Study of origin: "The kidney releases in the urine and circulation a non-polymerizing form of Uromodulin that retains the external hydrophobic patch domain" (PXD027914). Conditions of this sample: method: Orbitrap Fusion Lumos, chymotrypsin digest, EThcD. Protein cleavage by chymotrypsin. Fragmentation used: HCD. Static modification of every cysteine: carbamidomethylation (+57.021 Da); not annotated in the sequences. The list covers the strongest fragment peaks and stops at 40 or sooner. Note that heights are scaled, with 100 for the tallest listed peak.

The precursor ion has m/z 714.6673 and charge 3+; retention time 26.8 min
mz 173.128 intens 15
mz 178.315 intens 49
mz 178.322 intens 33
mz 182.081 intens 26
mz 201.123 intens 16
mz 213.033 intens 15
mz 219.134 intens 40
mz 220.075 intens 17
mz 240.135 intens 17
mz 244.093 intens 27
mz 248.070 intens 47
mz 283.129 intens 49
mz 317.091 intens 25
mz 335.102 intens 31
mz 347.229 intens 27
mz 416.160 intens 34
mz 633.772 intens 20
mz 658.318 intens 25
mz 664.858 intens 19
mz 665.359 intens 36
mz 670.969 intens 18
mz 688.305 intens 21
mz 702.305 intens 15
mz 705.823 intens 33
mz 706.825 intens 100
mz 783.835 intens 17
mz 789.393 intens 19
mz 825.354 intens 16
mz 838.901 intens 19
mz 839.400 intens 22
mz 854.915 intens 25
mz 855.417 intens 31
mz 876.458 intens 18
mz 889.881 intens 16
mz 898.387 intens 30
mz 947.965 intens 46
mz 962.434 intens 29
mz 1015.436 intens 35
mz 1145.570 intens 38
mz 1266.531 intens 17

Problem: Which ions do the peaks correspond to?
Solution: {"201.123": "y_2-H2O", "219.134": "y_2", "220.075": "a_2", "248.070": "b_2", "317.091": "b_3-H2O", "335.102": "b_3", "347.229": "y_3", "416.160": "b_7++", "633.772": "b_11++", "702.305": "b_12++", "783.835": "b_13++", "789.393": "y_13++", "825.354": "b_14-H2O++", "854.915": "y_14++", "855.417": "y_14++ isotope", "876.458": "y_7", "889.881": "b_15-NH3++", "898.387": "b_15++", "947.965": "y_16++", "962.434": "b_16++", "1015.436": "b_9", "1266.531": "b_11"}

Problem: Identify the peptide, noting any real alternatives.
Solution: SCSVMHEALHNHYTQKSL (confidence 0.99)

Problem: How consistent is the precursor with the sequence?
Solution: +0.9 ppm, based on a calculated m/z of 714.6667.

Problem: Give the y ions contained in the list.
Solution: y2, y3, y7, y13, y14 and y16.